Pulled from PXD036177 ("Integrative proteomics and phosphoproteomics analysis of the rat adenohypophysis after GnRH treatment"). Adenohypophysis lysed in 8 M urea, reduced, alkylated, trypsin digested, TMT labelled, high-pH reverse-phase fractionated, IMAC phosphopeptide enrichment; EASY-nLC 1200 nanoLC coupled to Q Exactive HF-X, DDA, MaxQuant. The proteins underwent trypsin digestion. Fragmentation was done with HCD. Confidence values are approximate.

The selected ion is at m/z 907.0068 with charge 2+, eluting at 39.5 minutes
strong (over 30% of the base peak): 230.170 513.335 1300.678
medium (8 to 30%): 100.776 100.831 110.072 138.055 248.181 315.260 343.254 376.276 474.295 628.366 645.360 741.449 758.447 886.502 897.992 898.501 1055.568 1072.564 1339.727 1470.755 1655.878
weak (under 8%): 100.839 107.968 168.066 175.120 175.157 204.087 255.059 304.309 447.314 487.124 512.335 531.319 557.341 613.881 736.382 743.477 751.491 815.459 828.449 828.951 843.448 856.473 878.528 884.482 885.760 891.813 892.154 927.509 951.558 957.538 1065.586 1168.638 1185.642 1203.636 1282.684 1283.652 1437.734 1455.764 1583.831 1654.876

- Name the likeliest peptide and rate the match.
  {"(tmt)-IMGNLGAADIDHK(tmt)": "almost certain"}

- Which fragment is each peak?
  {"y1": 376.28, "y2": 513.34, "y3": 628.37, "y4": 741.45, "y5": 856.47, "y6": 927.51, "y8": 1055.57, "y10": 1282.68, "y11": 1339.73, "y12": 1470.76, "b1": 343.25, "b2": 474.30, "b3": 531.32, "b4": 645.36, "b5": 758.45, "b6": 815.46, "b7": 886.50, "b8": 957.54, "b9": 1072.56, "b10": 1185.64, "b11": 1300.68, "b12": 1437.73, "b11-NH3": 1283.65, "a1": 315.26, "precursor-H2O 2+": 897.99, "precursor-NH3 2+": 898.50, "Imm-H": 110.07, "whole tag": 230.17}